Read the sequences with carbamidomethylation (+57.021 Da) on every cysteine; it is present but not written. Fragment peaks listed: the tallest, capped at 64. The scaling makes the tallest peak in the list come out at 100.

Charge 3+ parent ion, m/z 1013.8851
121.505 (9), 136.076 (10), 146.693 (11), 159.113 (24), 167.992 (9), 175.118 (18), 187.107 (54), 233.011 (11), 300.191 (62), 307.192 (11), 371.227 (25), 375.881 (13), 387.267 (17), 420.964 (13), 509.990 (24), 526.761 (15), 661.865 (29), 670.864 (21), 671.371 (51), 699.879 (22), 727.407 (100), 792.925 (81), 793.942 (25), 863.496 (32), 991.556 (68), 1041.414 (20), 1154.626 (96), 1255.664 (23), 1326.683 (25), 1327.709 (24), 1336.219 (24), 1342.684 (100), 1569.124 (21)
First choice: SVIAPLAEHHVSVLMLSTYQTDFILVR
Est. probability: 0.99
Modified residues: none
Molecular formula: C139H223N35O39S
Theoretical neutral mass: 3038.6263 Da
Error: +2.4 ppm
Matched intensity: 72%
Protein match: Cytosolic arginine sensor for mTORC1 subunit 1 (CASTOR1, Q8WTX7)
Position in protein: 100-126
Peak annotations: 175.118 = y1, 387.267 = y3, 863.496 = y7, 991.556 = y8, 1255.664 = y10, 1342.684 = y11, 187.107 = b2, 300.191 = b3, 371.227 = b4, 1154.626 = b11, 670.864 = b13++, 727.407 = b14++, 792.925 = b15++, 1326.683 = y23-NH3++, 661.865 = b13-H2O++, 159.113 = a2, 136.076 = immonium Y

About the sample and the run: The sample is from Homo sapiens. Enzymatic digestion was performed using trypsin. The fragments were produced by HCD.